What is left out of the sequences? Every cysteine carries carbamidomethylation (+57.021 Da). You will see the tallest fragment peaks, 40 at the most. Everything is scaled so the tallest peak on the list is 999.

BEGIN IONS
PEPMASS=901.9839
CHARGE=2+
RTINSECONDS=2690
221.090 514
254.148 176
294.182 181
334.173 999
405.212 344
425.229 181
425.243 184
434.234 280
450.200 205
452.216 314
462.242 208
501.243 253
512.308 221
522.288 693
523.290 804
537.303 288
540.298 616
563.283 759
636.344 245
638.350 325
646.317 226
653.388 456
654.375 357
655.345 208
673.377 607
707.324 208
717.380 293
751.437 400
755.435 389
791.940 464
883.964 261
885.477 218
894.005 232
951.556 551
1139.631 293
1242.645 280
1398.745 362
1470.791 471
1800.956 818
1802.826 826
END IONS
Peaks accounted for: 537.303 -> y4; 638.350 -> y5 +T; 751.437 -> y6 +L; 951.556 -> y8 +SI; 1139.631 -> y10 +ST; 1398.745 -> y13 +GTT; 791.940 -> y15(2+) +LA; 221.090 -> b2 +GY; 334.173 -> b3 +L; 405.212 -> b4 +A; 462.242 -> b5 +G; 563.283 -> b6 +T; 646.317 -> b7-H2O
Candidates, best first:
* GYLAGTTSTSILTLYNK	0.99
Elemental formula: C81H131N19O27; Theoretical neutral mass: 1801.9462 Da; Explained intensity: 36%; Backbone bonds with an ion: 10 of 16; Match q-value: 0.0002; Taxon: Caulobacter vibrioides; Residues the ladder does not order: G1-Y2, S8-T9, S10-I11, L14-K17

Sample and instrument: The sample originates from Caulobacter vibrioides NA1000. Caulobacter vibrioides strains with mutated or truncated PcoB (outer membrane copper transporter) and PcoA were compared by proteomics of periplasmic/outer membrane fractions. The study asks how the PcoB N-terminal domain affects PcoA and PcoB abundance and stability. Conditions of this sample: strain: NA1000; medium: PYE. The proteins were cleaved with trypsin. The instrument in this experiment was timsTOF Pro.